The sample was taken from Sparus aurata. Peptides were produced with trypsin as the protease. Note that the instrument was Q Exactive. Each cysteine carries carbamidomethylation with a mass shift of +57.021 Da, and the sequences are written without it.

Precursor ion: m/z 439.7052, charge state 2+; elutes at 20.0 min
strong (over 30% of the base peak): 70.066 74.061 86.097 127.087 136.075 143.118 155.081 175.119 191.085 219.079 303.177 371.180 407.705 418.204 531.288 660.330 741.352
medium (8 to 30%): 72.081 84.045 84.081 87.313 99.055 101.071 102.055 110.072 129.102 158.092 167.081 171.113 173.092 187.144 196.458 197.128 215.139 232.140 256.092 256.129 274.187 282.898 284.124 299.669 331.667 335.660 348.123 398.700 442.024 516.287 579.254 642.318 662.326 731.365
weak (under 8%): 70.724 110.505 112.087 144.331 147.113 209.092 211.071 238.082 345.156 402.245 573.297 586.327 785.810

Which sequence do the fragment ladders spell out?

Taking the precursor at m/z 439.7052 with its charge of 2+, we get a neutral mass of 877.396 Da.

Here is the y series, read from the C-terminus and starting from water plus a proton (19.018):
y1 175.119: +156.101 = R
y2 232.140: +57.021 = G
y3 303.177: +71.037 = A
y4 418.204: +115.027 = D
y5 531.288: +113.084 = L/I
y6 660.330: +129.042 = E
y7 731.365: +71.035 = A
MH+ minus the last y ion: 147.04 = M(+15.99)

b series (read from the N-terminus; start 1.007, a proton):
b2 219.079: +218.072 = possibly A + M(+15.99), or M + S (order not shown)
b3 348.123: +129.044 = E

This spectrum was matched to M[+15.9949]AEIDAGR, which has a computed mass of 877.396 Da. These steps cannot tell L from I.

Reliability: 0.99
Ion assignments: 175.119 [y1]; 232.140 [y2]; 303.177 [y3]; 418.204 [y4]; 531.288 [y5]; 660.330 [y6]; 731.365 [y7]; 219.079 [b2]; 348.123 [b3]; 158.092 [y1-NH3]; 642.318 [y6-H2O]; 155.081 [b2-CH4SO]; 284.124 [b3-CH4SO]; 191.085 [a2]; 407.705 [p-CH4SO^2+]; 84.045 [immonium E-H2O]; 86.097 [immonium L/I]; 102.055 [immonium E]; 112.087 [immonium R-NH3]